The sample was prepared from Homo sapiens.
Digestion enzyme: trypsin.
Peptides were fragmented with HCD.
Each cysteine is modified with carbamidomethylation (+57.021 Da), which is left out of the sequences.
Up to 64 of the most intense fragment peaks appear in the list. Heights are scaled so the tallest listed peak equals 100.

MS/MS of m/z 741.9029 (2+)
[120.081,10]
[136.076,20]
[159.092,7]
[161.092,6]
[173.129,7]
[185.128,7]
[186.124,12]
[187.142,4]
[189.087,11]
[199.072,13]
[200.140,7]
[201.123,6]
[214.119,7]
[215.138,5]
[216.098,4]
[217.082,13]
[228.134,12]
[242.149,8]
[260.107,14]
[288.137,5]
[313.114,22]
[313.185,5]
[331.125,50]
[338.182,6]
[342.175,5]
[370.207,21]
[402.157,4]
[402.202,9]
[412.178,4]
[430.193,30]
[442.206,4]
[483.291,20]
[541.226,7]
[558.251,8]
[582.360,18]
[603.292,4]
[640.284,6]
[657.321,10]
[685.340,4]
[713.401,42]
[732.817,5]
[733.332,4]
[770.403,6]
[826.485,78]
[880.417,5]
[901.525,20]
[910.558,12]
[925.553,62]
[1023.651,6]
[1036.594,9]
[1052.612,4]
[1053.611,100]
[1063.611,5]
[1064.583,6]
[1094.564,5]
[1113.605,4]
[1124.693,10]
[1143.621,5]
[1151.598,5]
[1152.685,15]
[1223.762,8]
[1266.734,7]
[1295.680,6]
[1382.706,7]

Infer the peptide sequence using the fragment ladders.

The precursor at m/z 741.9029, charge 2+, has a neutral mass of 1481.791 Da.

y series (read from the C-terminus; start 19.018, water plus a proton):
y1 185.128: +166.110 = R(+10.01)
y2 242.149: +57.021 = G
y3 313.185: +71.036 = A
y4 370.207: +57.022 = G
y5 483.291: +113.084 = L/I
y6 582.360: +99.069 = V
y7 713.401: +131.041 = M
y8 826.485: +113.084 = L/I
y9 925.553: +99.068 = V
y10 1053.611: +128.058 = Q
y11 1152.685: +99.074 = V
y12 1266.734: +114.049 = N
From the last y ion to the intact peptide (MH+): 216.06 = possibly D + T, or E + S

b-ion ladder, read starting at the N-terminus, from a single proton (1.007):
b2 217.082: +216.075 = possibly D + T, or E + S
b3 331.125: +114.043 = N
b4 430.193: +99.068 = V
b5 558.251: +128.058 = Q
b6 657.321: +99.070 = V
b7 770.403: +113.082 = L/I
b? 1113.605: +343.202 = a gap (residues unknown)

So far the sequence reads <216.075>NVQVLMVLGAGR[Label:13C(6)15N(4)], with masses in place of the unread parts. Read L as L or I.

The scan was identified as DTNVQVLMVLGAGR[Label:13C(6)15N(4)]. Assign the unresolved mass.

216.075 = DT (calculated 216.075)
Total: 1481.790 Da calculated, 1481.791 Da from the precursor.

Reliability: 0.99
Peak identities: 185.13 is y1 | 242.15 is y2 | 313.19 is y3 | 370.21 is y4 | 483.29 is y5 | 582.36 is y6 | 713.40 is y7 | 826.49 is y8 | 925.55 is y9 | 1053.61 is y10 | 1152.69 is y11 | 1266.73 is y12 | 217.08 is b2 | 331.13 is b3 | 430.19 is b4 | 558.25 is b5 | 657.32 is b6 | 770.40 is b7 | 1113.61 is b10 | 1036.59 is y10-NH3 | 199.07 is b2-H2O | 313.11 is b3-H2O | 412.18 is b4-H2O | 541.23 is b5-NH3 | 189.09 is a2 | 402.20 is a4 | 186.12 is int(NV-CO) | 200.14 is int(VQ-CO) | 214.12 is int(NV) | 216.10 is int(TN) | 228.13 is int(VQ) | 342.18 is int(NVQ)